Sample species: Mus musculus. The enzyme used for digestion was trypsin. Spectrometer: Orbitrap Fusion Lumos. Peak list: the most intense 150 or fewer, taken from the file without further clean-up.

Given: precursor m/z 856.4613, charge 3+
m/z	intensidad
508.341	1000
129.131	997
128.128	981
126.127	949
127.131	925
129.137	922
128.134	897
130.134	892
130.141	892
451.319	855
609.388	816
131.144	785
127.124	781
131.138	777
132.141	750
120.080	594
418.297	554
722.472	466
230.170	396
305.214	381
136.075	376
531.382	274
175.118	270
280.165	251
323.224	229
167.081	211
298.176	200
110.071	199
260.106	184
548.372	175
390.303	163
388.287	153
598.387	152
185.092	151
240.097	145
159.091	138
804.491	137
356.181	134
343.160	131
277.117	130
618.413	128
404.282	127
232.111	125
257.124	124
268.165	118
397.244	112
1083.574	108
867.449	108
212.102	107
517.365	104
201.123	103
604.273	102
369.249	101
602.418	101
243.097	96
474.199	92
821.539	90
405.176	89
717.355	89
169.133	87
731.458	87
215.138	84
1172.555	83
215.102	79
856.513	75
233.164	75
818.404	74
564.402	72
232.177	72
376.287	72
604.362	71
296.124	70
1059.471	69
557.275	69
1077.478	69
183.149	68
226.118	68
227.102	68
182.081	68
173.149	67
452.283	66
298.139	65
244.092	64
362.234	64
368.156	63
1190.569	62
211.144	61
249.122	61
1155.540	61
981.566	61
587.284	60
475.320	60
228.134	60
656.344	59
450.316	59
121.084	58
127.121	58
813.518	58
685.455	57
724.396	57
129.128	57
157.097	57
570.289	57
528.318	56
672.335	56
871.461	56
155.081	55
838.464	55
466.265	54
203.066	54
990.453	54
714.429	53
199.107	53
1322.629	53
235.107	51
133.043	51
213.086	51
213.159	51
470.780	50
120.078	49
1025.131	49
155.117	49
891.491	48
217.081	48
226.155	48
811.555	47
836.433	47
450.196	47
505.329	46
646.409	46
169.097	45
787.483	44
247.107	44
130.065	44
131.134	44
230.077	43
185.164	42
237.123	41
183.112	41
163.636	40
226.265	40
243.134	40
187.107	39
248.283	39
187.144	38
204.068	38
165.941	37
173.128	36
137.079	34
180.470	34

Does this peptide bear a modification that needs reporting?
Yes, modified as follows: carbamidomethylation on C16 and a TMTpro tag on K21.

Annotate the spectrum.
| m/z | ion |
|---|---|
| 451.319 | y1 +K[TMTpro] |
| 508.341 | y2 +G |
| 609.388 | y3 +T |
| 722.472 | y4 +I |
| 821.539 | y5 +V |
| 981.566 | y6 +C[Carbamidomethyl] |
| 277.117 | b2 +FE |
| 405.176 | b3 +Q |
| 604.273 | b5 +QA |
| 717.355 | b6 +L |
| 818.404 | b7 +T |
| 990.453 | b9 +GD |
| 1077.478 | b10 +S |
| 1190.569 | b11 +L |
| 838.464 | y13-NH3²⁺ |
| 1059.471 | b10-H2O |
| 1172.555 | b11-H2O |
| 249.122 | a2 |
| 280.165 | int(SLP-H2O) |
| 298.176 | int(SLP) |
| 397.244 | int(PSLV) |
| 557.275 | int(PSLVC[Carbamidomethyl]) |
| 656.344 | int(PSLVC[Carbamidomethyl]V) |
| 120.080 | immonium F |
| 133.043 | immonium C(cam) |
| 305.214 | intact tag |
| 126.127 | reporter ion |
| 127.121 | reporter ion |
| 127.124 | reporter ion |
| 127.131 | reporter ion |
| 128.128 | reporter ion |
| 128.134 | reporter ion |
| 129.128 | reporter ion |
| 129.131 | reporter ion |
| 129.137 | reporter ion |
| 130.134 | reporter ion |
| 130.141 | reporter ion |
| 131.134 | reporter ion |
| 131.138 | reporter ion |
| 131.144 | reporter ion |
| 132.141 | reporter ion |
| 121.084 | immonium F iso1 |

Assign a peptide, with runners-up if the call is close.
FEQQALTGDSLPSLVC[Carbamidomethyl]VITGK[TMTpro]
Estimated confidence: firm, 99%

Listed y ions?
y1, y2, y3, y4, y5 and y6.

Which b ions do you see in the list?
b2, b3, b5, b6, b7, b9, b10 and b11.

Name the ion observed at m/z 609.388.
The ion y3 accounts for m/z 609.388: the last 3 residues (TGK), charge 1+.

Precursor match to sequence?
The error is -0.6 ppm, given a calculated m/z of 856.4619.